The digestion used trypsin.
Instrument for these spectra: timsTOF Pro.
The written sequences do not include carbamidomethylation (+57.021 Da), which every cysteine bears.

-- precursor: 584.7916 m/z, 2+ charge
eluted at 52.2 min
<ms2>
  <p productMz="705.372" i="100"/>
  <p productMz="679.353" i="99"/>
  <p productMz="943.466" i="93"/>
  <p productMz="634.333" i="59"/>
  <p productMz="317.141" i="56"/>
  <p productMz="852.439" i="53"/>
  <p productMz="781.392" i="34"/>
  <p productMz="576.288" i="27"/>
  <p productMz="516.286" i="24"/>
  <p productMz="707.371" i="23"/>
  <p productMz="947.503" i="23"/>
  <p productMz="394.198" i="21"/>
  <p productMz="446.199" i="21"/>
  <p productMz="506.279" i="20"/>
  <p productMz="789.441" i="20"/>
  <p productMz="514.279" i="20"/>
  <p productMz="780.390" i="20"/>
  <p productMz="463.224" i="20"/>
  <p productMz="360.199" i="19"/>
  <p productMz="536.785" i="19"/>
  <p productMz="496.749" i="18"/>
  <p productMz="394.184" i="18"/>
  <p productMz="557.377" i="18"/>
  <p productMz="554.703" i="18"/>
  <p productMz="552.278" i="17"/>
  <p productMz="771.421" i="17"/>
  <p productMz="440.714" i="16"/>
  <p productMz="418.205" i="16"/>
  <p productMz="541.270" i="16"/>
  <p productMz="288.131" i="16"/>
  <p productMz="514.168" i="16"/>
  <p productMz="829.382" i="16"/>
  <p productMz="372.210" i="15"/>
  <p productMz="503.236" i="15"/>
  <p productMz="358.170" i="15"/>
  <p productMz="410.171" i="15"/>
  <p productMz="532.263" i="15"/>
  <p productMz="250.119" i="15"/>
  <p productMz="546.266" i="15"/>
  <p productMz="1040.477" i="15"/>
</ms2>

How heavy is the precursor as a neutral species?
M = (m/z − 1.00728) × 2 = 1167.569 Da.

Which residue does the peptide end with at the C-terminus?
R, that is, arginine.

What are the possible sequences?
  SAGTFAQLM[Oxidation]AR | 0.99

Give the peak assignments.
506.279	y4
634.333	y5
705.372	y6
852.439	y7
541.270	y10(2+)
317.141	b4
418.205	y7-NH3(2+)
496.749	y9-H2O(2+)
532.263	y10-H2O(2+)
446.199	b5-H2O
576.288	prec-NH3(2+)

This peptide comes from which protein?
Large ribosomal subunit protein uL2 (rplB, A5FMZ7), residues 157 to 167.

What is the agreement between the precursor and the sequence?
The theoretical m/z is 584.7926, which gives an error of -1.7 ppm.